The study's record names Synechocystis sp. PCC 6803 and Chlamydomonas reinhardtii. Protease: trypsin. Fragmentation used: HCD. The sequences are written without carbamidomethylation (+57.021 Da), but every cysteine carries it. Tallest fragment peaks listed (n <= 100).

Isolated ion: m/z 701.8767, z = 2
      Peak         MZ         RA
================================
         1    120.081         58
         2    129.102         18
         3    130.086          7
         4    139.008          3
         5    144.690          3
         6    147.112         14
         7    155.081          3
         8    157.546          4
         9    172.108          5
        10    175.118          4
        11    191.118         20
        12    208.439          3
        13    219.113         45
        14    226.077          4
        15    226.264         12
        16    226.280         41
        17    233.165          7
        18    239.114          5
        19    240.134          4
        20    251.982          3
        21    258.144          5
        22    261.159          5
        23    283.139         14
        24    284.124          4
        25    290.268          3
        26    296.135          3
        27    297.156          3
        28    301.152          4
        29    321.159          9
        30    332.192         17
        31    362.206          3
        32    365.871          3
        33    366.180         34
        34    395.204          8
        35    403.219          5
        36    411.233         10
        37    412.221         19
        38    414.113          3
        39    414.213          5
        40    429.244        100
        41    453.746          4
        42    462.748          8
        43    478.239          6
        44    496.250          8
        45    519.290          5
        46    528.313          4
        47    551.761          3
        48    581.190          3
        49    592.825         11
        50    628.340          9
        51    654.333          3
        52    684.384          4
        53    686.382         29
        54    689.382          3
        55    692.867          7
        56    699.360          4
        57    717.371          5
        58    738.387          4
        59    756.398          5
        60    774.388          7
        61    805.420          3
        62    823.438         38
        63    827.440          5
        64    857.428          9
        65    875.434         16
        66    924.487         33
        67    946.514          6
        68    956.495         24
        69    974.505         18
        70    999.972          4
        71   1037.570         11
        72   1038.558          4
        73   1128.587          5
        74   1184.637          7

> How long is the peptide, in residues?
It has 13 residues.

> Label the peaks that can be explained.
147.112 y1, 332.192 y3, 429.244 y4, 528.313 y5, 686.382 y7, 823.438 y8, 412.221 y8 2+, 924.487 y9, 462.748 y9 2+, 1037.570 y10, 519.290 y10 2+, 1184.637 y11, 592.825 y11 2+, 628.340 y12 2+, 219.113 b2, 366.180 b3, 717.371 b6, 774.388 b7, 875.434 b8, 974.505 b9, 1128.587 b11, 129.102 y1-H2O, 130.086 y1-NH3, 258.144 y2-NH3, 411.233 y4-H2O, 403.219 y8-H2O 2+, 453.746 y9-H2O 2+, 699.360 b6-H2O, 857.428 b8-H2O, 956.495 b9-H2O, 191.118 a2, 946.514 a9, 692.867 p-H2O 2+, 155.081 int(PG), 233.165 int(FL-CO), 239.114 int(TH), 261.159 int(FL), 283.139 int(PGQ), 296.135 int(THG), 362.206 int(FLT), 395.204 int(HGTV), 120.081 immonium F

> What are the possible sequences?
FAFLTHGTVPGQK (confidence 99%)

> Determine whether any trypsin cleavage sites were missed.
None were missed.

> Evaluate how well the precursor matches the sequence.
The theoretical m/z is 701.8775, which gives an error of -1.2 ppm.

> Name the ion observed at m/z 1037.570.
The ion y10 gives the peak at m/z 1037.570; it corresponds to the last 10 residues (LTHGTVPGQK), charge 1+.

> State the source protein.
TROVE domain-containing protein (CHLRE_17g726850v5, A0A2K3CQP7, Chlamydomonas reinhardtii), residues 369 to 381.